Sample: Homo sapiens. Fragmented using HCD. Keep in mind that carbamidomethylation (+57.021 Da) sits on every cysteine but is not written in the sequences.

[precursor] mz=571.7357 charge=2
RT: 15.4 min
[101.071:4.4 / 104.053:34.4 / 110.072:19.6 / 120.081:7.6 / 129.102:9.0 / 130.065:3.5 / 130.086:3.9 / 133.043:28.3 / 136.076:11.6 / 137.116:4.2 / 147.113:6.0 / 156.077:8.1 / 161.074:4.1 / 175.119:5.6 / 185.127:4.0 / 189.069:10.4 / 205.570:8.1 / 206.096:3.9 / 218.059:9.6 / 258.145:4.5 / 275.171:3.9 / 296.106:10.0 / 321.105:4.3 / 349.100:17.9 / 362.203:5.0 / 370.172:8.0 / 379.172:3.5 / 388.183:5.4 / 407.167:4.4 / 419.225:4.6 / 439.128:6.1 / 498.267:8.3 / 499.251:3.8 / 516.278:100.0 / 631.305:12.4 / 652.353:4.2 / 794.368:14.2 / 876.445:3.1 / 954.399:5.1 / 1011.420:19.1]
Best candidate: MGCYDPGSQK, 99%
Modifications: only the fixed ones
Intensity explained: 78%
Protein: DNA ligase 3 (LIG3, P49916)
Position in protein: 713-722
Organism: Homo sapiens
Order not shown by the fragments: none
Fragment ions: 147.113 [y1] | 275.171 [y2] | 362.203 [y3] | 419.225 [y4] | 516.278 [y5] | 631.305 [y6] | 794.368 [y7] | 954.399 [y8] | 1011.420 [y9] | 189.069 [b2] | 349.100 [b3] | 129.102 [y1-H2O] | 130.086 [y1-NH3] | 258.145 [y2-NH3] | 498.267 [y5-H2O] | 499.251 [y5-NH3] | 161.074 [a2] | 321.105 [a3] | 218.059 [int(GC)] | 370.172 [int(PGSQ)] | 439.128 [int(CYD)] | 101.071 [immonium Q] | 104.053 [immonium M] | 133.043 [immonium C(cam)] | 136.076 [immonium Y]